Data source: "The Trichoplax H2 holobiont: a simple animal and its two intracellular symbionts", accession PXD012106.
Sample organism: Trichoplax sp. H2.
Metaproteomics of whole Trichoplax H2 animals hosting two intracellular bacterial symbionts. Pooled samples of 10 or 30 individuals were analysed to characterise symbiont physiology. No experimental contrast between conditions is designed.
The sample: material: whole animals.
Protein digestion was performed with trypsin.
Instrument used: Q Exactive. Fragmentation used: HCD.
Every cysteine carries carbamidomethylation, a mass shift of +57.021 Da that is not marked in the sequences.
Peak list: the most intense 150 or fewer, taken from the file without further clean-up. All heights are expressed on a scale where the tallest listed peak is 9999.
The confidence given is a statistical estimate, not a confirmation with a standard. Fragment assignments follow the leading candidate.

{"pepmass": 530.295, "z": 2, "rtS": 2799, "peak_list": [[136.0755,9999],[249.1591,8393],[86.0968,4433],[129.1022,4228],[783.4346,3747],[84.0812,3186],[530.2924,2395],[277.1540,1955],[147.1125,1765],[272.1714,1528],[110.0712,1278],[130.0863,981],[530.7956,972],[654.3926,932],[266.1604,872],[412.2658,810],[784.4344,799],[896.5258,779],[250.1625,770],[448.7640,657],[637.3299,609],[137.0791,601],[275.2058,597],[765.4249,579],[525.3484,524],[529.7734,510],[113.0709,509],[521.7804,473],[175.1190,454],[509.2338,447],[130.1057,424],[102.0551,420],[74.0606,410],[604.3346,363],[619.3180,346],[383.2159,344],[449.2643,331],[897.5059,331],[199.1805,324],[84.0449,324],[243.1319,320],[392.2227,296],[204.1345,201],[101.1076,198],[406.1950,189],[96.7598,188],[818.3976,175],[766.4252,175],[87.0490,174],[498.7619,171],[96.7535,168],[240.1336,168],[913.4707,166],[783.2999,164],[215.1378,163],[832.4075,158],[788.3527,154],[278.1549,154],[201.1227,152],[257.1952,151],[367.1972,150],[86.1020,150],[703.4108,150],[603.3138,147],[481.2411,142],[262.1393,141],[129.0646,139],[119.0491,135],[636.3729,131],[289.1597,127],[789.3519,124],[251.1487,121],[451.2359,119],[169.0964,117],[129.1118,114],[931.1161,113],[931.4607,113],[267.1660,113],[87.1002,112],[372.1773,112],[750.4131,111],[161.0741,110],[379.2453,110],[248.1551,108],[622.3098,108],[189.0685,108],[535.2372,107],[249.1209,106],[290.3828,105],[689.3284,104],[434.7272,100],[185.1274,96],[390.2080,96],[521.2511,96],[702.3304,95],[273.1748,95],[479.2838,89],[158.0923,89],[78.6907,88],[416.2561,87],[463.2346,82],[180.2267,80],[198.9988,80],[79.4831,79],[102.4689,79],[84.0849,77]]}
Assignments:
ion	m/z
y1 +K	147.1125
y2 +K	275.2058
y3 +H	412.2658
y4 +L	525.3484
y5 +E	654.3926
y6 +E	783.4346
y6^2	392.2227
y7 +L	896.5258
y7^2	448.7640
b2 +YL	277.1540
b3 +E	406.1950
b4 +E	535.2372
b7 +LHK	913.4707
y1-H2O	129.1022
y1-NH3	130.0863
y2-H2O	257.1952
y5-H2O	636.3729
y6-H2O	765.4249
y6-H2O^2	383.2159
a2	249.1591
p-NH3^2	521.7804
p^2	530.2924
internal-LE-CO	215.1378
internal-LE	243.1319
internal-LH	251.1487
internal-HK	266.1604
internal-LEE	372.1773
internal-LHK	379.2453
internal-EELH	509.2338
imm E-H2O	84.0449
imm K-NH3	84.0812
imm L/I	86.0968
imm K	101.1076
imm E	102.0551
imm H	110.0712
imm Y	136.0755
imm L/I+i	87.1002
y1-H2O+i	130.1057
imm Y+i	137.0791
a2+i	250.1625
internal-HK+i	267.1660
b2+i	278.1549
y7^2+i	449.2643
p^2+i	530.7956
y6-H2O+i	766.4252
y6+i	784.4344
Peptide candidates:
1) YLEELHKK (very high)
Mods: none
Molecular formula: C49H78N12O14
Theoretical neutral mass: 1058.5760 Da
Bond coverage: 7 of 7
Source protein: Ribosomal protein L15 (TRIADDRAFT_63178, B3RL34)